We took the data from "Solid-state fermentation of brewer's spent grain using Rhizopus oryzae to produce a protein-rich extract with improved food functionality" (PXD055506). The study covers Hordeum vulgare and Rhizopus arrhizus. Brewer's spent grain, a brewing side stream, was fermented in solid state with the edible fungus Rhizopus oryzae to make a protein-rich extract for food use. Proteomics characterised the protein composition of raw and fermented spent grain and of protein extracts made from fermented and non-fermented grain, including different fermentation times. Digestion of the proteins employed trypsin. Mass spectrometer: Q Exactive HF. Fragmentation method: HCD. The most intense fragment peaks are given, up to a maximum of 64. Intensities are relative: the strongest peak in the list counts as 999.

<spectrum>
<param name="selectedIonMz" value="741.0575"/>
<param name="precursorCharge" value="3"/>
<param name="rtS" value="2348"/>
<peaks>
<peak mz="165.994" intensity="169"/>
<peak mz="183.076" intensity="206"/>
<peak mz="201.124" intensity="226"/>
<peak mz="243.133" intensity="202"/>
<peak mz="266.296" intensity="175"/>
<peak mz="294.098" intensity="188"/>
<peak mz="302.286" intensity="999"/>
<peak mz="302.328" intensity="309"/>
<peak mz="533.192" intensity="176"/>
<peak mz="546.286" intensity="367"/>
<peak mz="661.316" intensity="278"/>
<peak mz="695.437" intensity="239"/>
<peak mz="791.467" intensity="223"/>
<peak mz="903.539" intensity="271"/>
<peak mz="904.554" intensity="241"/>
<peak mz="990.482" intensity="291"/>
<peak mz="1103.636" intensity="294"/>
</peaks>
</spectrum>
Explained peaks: 546.29 [y5], 661.32 [y6 +D], 990.48 [y9 +TDI], 903.54 [b7], 1103.64 [b9 +EA]
Sequence: FLRPYLLEAQTDIDAQAEK, 0.90
PTMs: none
Calculated mass: 2220.1426 Da
Precursor mass error: +3.6 ppm
Share of listed intensity explained: 31%
Cleavages seen: 5 of 18
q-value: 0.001
Stretches of unproven order: F1-L7, E8-A9, T11-I13, A15-K19